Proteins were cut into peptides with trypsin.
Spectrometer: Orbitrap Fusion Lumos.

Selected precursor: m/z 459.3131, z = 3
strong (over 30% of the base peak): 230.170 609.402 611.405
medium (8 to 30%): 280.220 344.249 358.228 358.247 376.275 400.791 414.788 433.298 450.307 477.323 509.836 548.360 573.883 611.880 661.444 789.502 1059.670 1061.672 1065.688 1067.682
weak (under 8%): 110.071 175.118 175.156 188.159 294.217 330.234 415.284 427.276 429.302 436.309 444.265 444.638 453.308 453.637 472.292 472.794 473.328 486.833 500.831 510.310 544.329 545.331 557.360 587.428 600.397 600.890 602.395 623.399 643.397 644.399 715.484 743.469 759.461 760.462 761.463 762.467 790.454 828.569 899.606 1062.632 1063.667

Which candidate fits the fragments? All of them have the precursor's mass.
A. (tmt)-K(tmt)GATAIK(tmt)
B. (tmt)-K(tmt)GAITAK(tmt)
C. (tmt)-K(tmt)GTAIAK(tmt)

Select B ((tmt)-K(tmt)GAITAK(tmt)).

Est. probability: 0.85
Other contenders: (tmt)-K(tmt)GAIATK(tmt) [0.05]
Annotation (first sequence):
230.170	tag ion
294.217	b1++
358.228	y5-NH3++
358.247	b3++
376.275	y1
414.788	b4++
415.284	b4++ isotope
429.302	y2-H2O
453.308	prec-H2O+++
453.637	prec-NH3+++
500.831	b6++
548.360	y3
587.428	b1
661.444	y4
715.484	b3
789.502	y6
828.569	b4